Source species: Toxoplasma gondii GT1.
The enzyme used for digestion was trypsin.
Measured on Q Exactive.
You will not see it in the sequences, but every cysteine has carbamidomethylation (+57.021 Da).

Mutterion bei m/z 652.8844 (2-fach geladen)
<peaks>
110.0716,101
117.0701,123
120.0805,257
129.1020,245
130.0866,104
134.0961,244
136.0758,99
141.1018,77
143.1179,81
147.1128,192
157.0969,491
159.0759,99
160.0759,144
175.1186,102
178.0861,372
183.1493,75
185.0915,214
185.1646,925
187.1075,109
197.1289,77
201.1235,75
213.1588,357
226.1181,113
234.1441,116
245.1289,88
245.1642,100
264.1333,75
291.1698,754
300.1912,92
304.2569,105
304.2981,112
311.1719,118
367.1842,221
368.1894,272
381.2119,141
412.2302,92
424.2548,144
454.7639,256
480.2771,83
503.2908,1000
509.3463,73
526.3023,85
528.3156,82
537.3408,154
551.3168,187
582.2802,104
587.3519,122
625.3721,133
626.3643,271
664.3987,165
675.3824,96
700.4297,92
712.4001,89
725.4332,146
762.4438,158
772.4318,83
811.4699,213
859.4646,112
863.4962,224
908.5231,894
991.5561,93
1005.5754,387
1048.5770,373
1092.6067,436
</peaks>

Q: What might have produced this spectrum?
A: LVSPPFIAVFSK (99%)

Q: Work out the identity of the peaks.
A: {"147.1128": "y1", "234.1441": "y2", "381.2119": "y3", "480.2771": "y4", "551.3168": "y5", "664.3987": "y6", "811.4699": "y7", "908.5231": "y8", "454.7639": "y8²⁺", "1005.5754": "y9", "503.2908": "y9²⁺", "1092.6067": "y10", "213.1588": "b2", "300.1912": "b3", "129.1020": "y1-H2O", "130.0866": "y1-NH3", "185.1646": "a2", "157.0969": "int(SP-CO)", "185.0915": "int(SP)", "187.1075": "int(VS)", "245.1289": "int(PF)", "526.3023": "int(PPFIA)", "528.3156": "int(PFIAV)", "625.3721": "int(PPFIAV)", "675.3824": "int(PFIAVF)", "120.0805": "imm. F"}
Another precursor seems to contribute: IPVNIPQLGADLVTIAGHK (3+), giving y4 412.2302, b4 424.2548, b5 537.3408, y6 626.3643, y7 725.4332, b7 762.4438